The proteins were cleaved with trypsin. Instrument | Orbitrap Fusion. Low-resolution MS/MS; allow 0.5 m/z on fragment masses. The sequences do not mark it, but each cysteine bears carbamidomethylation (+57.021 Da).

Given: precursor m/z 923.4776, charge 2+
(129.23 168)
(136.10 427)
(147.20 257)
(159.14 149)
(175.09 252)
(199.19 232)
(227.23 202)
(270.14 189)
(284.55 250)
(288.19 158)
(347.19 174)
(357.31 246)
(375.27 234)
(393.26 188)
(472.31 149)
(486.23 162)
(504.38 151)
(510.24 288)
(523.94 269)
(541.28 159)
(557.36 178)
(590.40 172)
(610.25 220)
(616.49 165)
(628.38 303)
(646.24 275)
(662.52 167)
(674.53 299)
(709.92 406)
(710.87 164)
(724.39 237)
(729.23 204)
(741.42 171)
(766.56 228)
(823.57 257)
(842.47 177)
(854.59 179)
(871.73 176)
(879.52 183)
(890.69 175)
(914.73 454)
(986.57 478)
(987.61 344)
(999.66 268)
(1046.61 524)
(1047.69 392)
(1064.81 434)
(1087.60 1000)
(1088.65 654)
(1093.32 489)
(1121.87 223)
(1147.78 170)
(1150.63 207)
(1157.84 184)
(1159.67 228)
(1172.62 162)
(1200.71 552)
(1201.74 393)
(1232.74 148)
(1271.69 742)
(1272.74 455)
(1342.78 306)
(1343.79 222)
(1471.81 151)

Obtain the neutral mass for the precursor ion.
1844.941 Da, calculated as (m/z − 1.00728) × 2.

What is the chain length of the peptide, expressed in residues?
It contains 17 residues.

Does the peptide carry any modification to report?
Modifications to report: none.

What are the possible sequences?
SSLSEAAITYVDVYSLK (prob. 0.99)

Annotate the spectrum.
y9 (1087.60) | y11 (1271.69) | y9 13C (1088.65) | y10 (1200.71) | y8 (986.57) | y11 13C (1272.74) | prec-H2O^2 (914.73) | immonium Y (136.10) | y10 13C (1201.74) | y8 13C (987.61) | y12 (1342.78) | b7-H2O (628.38) | y4 (510.24) | b7 (646.24) | y1 (147.20) | y7 (823.57) | b2 (175.09) | b4-H2O (357.31) | y6 (724.39) | b4 (375.27) | y12 13C (1343.79) | b3-H2O (270.14) | b6-H2O (557.36) | b9-H2O (842.47) | y3 or a4 (347.19) | b8-H2O (741.42) | y1-H2O (129.23) | b5-H2O (486.23) | b3 (288.19) | b5 (504.38) | y13 (1471.81)

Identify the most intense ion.
m/z 1087.60 is identified as y9, representing the last 9 residues (TYVDVYSLK), charge 1+.

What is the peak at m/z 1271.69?
The peak at m/z 1271.69 is assigned to y11, which represents the last 11 residues (AITYVDVYSLK), charge 1+.

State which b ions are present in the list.
b2, b3, b4, b5 and b7.